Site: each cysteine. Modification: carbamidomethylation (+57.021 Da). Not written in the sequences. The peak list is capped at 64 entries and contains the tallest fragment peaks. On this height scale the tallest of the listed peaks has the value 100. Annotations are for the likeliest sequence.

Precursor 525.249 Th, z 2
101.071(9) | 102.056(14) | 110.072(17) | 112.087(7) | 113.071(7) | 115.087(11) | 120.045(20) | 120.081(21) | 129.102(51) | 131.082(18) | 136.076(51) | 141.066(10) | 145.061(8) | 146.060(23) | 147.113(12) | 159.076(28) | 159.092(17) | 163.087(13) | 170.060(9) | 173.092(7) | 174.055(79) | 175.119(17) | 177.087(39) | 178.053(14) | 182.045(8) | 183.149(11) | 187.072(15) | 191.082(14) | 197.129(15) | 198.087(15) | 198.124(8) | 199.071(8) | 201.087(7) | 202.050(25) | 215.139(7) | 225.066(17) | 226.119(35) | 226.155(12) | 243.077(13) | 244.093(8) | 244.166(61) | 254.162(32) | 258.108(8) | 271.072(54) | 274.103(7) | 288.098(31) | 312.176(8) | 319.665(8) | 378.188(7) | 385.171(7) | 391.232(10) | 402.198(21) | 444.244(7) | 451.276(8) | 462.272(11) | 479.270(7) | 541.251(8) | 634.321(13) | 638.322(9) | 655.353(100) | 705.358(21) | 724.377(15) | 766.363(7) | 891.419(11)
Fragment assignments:
- 147.11: y1
- 244.17: y2
- 391.23: y3
- 462.27: y4
- 634.32: y6
- 705.36: y7
- 891.42: y9
- 159.08: b2
- 129.10: y1-18
- 226.16: y2-18
- 141.07: b2-18
- 198.09: b3-18
- 131.08: a2
- 102.06: imm. E
- 120.08: imm. F
Assignment: ASGEAGDAFPK, probability 0.99
Mods: none
Elemental formula: C45H68N12O17
Monoisotopic mass: 1048.4825 Da
Intensity explained: 26%
Backbone bonds with an ion: 7 of 10
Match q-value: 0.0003
Stretches of unproven order: A1-S2, G3-E4, G6-D7

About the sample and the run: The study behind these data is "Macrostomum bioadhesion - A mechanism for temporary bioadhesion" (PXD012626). Sample source (organism): Macrostomum lignano. Experimental condition: strain: DV1. The protease used was trypsin. The fragmentation method was HCD, and the measurements were made on Q Exactive.